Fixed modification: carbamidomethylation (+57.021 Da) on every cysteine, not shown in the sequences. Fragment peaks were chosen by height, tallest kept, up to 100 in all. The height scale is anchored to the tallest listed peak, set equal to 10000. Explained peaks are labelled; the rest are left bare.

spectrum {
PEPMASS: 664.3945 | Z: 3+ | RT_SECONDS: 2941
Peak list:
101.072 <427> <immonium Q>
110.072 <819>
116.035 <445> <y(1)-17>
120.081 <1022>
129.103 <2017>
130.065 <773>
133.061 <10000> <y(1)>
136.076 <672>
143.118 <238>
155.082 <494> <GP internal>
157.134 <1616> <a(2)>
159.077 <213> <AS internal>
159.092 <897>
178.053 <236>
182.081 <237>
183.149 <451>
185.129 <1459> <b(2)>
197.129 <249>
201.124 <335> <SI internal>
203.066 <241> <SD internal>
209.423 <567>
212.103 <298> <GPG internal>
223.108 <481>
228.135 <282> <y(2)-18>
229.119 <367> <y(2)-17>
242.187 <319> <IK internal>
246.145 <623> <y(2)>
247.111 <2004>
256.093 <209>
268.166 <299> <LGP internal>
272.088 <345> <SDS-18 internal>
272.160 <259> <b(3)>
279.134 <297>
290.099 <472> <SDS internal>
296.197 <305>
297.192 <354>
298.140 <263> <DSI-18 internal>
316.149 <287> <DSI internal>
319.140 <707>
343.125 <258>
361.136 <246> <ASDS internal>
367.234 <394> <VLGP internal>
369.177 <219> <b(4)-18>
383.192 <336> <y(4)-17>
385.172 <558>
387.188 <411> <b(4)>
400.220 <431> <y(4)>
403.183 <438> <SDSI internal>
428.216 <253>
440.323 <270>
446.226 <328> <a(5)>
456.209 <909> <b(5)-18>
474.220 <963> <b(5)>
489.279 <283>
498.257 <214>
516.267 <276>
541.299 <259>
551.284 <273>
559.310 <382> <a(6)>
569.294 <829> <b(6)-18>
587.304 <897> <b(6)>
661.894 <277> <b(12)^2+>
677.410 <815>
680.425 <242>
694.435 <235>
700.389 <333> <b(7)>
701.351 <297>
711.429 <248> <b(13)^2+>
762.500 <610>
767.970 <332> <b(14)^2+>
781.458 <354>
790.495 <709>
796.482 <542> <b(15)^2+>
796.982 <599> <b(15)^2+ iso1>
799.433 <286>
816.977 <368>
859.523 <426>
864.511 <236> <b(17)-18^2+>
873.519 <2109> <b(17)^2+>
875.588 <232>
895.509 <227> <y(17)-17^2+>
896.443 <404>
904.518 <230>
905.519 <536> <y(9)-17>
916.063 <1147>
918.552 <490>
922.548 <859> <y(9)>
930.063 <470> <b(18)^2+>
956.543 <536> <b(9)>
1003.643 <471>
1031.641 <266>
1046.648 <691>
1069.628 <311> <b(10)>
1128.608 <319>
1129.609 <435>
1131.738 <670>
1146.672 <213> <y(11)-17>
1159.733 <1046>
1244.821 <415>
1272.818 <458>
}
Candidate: LASDSIIKQIPRVLGPGLN
Chance of being right: 99%
Modifications: none; Theoretical neutral mass: 1990.1575 Da; Explained intensity: 56%; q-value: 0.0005; Specificity: one end was not made by the enzyme; Order not fixed by the main ion series: L1-A2, K8-Q9, P11-R12, P16-G17

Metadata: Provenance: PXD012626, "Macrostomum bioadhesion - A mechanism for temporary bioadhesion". Sample organism: Macrostomum lignano. Digestion was done with Lys-N. Instrument: Q Exactive, HCD.